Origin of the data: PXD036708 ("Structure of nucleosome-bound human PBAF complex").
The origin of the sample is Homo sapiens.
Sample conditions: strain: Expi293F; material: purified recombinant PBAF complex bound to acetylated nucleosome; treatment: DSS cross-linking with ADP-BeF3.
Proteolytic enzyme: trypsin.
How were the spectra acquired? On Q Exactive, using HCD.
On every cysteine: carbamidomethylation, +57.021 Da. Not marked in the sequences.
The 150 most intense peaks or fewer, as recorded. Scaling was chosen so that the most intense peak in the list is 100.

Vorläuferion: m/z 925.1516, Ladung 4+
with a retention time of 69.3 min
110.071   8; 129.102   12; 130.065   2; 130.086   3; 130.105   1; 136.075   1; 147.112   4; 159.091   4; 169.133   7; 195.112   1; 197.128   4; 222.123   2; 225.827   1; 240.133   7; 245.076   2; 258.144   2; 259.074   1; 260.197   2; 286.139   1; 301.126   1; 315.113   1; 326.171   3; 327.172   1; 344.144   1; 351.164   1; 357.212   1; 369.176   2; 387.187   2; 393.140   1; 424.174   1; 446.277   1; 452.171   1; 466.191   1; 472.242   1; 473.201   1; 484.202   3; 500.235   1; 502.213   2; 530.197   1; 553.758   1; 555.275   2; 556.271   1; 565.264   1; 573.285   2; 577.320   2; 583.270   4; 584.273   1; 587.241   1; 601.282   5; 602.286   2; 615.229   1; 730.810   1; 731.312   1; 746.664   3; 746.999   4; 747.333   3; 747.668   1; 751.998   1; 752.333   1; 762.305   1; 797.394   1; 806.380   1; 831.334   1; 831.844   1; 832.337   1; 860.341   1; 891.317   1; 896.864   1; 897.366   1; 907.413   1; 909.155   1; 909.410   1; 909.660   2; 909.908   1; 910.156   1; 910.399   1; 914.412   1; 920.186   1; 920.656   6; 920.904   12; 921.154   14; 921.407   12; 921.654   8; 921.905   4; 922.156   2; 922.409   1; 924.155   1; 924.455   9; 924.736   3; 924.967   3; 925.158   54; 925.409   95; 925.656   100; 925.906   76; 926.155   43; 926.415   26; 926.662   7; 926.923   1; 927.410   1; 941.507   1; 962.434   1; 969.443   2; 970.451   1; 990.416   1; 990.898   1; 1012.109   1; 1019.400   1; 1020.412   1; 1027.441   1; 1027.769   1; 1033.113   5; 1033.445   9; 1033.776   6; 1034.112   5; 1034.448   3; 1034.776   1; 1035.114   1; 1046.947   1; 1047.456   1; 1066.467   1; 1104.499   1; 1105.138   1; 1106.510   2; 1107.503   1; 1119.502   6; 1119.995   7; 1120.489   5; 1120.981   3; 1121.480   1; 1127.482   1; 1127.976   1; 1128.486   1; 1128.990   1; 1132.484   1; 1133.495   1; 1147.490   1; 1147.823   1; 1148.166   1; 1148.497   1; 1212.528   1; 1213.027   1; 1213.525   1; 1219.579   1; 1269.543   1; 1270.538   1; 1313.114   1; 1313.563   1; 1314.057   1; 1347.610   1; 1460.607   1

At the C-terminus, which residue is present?
It is lysine (K).

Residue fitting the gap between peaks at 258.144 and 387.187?
The distance between the peaks is 129.043, which fits the residue mass of glutamate (E), 129.043.

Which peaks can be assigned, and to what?
147.11 y1 +K; 260.20 y2 +L; 446.28 y3 +W; 577.32 y4 +M; 806.38 y6 +ND; 969.44 y7 +Y; 1106.51 y8 +H; 553.76 y8++; 1219.58 y9 +L; 962.43 y14++; 1119.50 y17++ +PGC; 746.66 y17+++; 1212.53 y19++ +GE; 1269.54 y20++ +N; 1033.11 y25+++; 1147.49 y28+++ +EDV; 258.14 b2 +EK; 387.19 b3 +E; 502.21 b4 +D; 601.28 b5 +V; 797.39 b7 +PV; 1460.61 b13; 730.81 b13++; 129.10 y1-H2O; 130.09 y1-NH3; 240.13 b2-H2O; 369.18 b3-H2O; 484.20 b4-H2O; 583.27 b5-H2O; 909.41 b8-NH3; 1313.56 b12-H2O; 573.29 a5; 909.16 parent-CH4SO++++; 920.66 parent-H2O++++; 920.90 parent-NH3++++; 925.16 parent++++; 169.13 internal-VP-CO; 197.13 internal-VP; 245.08 internal-ED; 301.13 internal-HY; 315.11 internal-PGC; 326.17 internal-PVE; 344.14 internal-EDV; 393.14 internal-YND; 452.17 internal-PGCH; 472.24 internal-KEDV; 530.20 internal-HYND; 615.23 internal-PGCHY; 762.31 internal-PGCHYF; 110.07 immonium H; 136.08 immonium Y; 159.09 immonium W; 130.11 y1-H2O M+1; 327.17 internal-PVE M+1; 584.27 b5-H2O M+1; 602.29 b5 M+1; 731.31 b13++ M+1; 747.00 y17+++ M+1; 747.33 y17+++ M+2; 747.67 y17+++ M+3; 921.15 parent-NH3++++ M+1; 921.41 parent-NH3++++ M+2; 921.65 parent-NH3++++ M+3; 925.41 parent++++ M+1; 925.66 parent++++ M+2; 925.91 parent++++ M+3; 970.45 y7 M+1; 1033.45 y25+++ M+1; 1033.78 y25+++ M+2; 1034.11 y25+++ M+3; 1120.00 y17++ M+1; 1120.49 y17++ M+2; 1147.82 y28+++ M+1; 1148.17 y28+++ M+2; 1148.50 y28+++ M+3; 1213.03 y19++ M+1; 1213.53 y19++ M+2

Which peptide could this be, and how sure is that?
EKEDVPVEM[+15.9949]SNGEPGCHYFEQLHYNDMWLK
Est. probability: 0.99